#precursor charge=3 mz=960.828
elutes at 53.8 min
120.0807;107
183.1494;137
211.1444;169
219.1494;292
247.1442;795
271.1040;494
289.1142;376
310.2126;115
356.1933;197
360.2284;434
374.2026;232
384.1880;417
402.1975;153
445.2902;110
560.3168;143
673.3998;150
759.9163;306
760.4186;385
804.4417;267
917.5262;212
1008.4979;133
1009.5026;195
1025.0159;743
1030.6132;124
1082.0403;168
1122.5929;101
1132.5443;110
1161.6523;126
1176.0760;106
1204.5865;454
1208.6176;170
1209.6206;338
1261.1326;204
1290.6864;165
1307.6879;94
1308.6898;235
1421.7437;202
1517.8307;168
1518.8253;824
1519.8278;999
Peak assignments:
- 120.08: imm. F
- 219.15: a2
- 247.14: b2
- 360.23: b3
- 445.29: y4
- 560.32: y5
- 673.40: y6
- 804.44: y7
- 917.53: y8
- 1025.02: y18++
- 1030.61: y9
- 1082.04: y19++
- 1161.65: y10
- 1176.08: y21++
- 1204.59: y22++
- 1261.13: y23++
- 1290.69: y11
- 1421.74: y12
Proposed sequence: VFIIGSTNPSSENLMEMLLMLDAAKR
Confidence: high
Lower-ranked matches: none
Elemental formula: C125H210N32O39S3
Calculated monoisotopic mass: 2879.4595 Da
Intensity explained: 43%
Protein: ribose-phosphate diphosphokinase (Celly_1774, F0RBH5)
Residues: 57-82
Precursor neutral mass: 2879.462 Da
Residues the ladder does not order: V1-F2, S6-T7, P9-L14, A23-R26
Probably mixed in: SGGSIPIVSLFEQELQSK [z=2] - b4 289.11, b5 402.20, y8 1008.50, y10 1208.62, y11 1307.69, y13 1517.83

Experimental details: The study covers Cellulophaga lytica and Pseudosulfitobacter pseudonitzschiae. Sample details: material: cells from agar colonies; medium: RMAR agar (1.2% agar). Protease used: trypsin. Fragmentation: HCD; instrument: Orbitrap Exploris 480.